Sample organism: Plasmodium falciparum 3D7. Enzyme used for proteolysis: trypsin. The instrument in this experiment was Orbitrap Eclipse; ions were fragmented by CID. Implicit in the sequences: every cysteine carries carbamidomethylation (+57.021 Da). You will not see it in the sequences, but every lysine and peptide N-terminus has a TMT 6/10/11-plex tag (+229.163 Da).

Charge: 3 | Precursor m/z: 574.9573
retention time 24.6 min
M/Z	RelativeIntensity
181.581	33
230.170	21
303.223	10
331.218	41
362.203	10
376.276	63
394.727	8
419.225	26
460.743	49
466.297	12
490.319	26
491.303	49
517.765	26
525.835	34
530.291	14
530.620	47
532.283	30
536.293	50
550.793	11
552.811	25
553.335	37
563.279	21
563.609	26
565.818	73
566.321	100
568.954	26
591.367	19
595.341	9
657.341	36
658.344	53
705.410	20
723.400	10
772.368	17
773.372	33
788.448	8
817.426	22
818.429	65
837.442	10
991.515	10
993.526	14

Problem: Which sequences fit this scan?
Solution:
* VHEQNT[Phospho]NTNK (0.99)

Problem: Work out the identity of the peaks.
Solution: 230.17 = whole tag; 362.20 = b4++; 376.28 = y1; 394.73 = y5-H3PO4++; 419.23 = b5++; 460.74 = b6-H3PO4++; 466.30 = b2; 490.32 = y2; 517.77 = b7-H3PO4++; 568.95 = p-H2O+++; 591.37 = y3; 595.34 = b3; 705.41 = y4; 723.40 = b4; 788.45 = y5-H3PO4; 837.44 = b5

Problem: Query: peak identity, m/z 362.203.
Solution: The peak at m/z 362.203 is assigned to b4++, which represents the first 4 residues (VHEQ), charge 2+.